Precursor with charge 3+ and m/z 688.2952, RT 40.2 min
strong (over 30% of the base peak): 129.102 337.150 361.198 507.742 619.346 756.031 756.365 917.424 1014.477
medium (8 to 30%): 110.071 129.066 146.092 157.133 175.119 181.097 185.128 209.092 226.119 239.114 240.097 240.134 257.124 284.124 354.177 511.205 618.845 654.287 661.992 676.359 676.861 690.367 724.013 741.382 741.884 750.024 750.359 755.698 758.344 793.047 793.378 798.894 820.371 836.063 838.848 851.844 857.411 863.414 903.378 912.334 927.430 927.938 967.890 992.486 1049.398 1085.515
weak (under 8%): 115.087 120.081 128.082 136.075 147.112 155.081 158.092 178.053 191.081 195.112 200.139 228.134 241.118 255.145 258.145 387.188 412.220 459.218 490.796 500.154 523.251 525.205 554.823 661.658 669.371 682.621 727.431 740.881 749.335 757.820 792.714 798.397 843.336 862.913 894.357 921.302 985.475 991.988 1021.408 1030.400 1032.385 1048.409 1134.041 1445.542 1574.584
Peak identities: y2 at 361.198 | y8 at 1014.477 | y8²⁺ at 507.742 | y7 at 917.424 | imm(H) at 110.071 | int. PPASWD at 654.287 | b8 at 1049.398 | b2-H2O at 240.134 | y15²⁺ at 967.890 | y1 at 175.119 | y14²⁺ at 903.378 | b14²⁺ at 851.844 | b7 at 912.334 | y13²⁺ at 838.848 | y6 at 820.371 | imm(Y) at 136.075 | y7²⁺ at 459.218 | b8²⁺ at 525.205 | a8 at 1021.408 | y5 at 749.335 | b2 at 258.145 | y1-NH3 at 158.092 | b3 at 387.188 | p-NH3³⁺ at 682.621 | b14-NH3²⁺ at 843.336 | y14-H2O²⁺ at 894.357 | int. SC(+57.02)DH at 500.154 | b2-NH3 at 241.118
Putative peptide: KEQ(+0.98)YSC(+57.02)DHPPASWDWR
Match confidence: 99%
Theoretical neutral mass: 2061.8639 Da
Explained intensity: 33%
Backbone bonds with an ion: 10 of 15
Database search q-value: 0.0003
Residues whose order the peaks leave open: Y4-D7, S12-D14

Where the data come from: Sample details: organism: Glycine max; material: soybean protein isolate; extract: alkaline extraction, acid precipitation, soluble at pH 7.2, ultrafiltration 3 kDa. Proteins were cut into peptides with trypsin. Peptides were fragmented with HCD and the spectra were recorded on Orbitrap Exploris 480.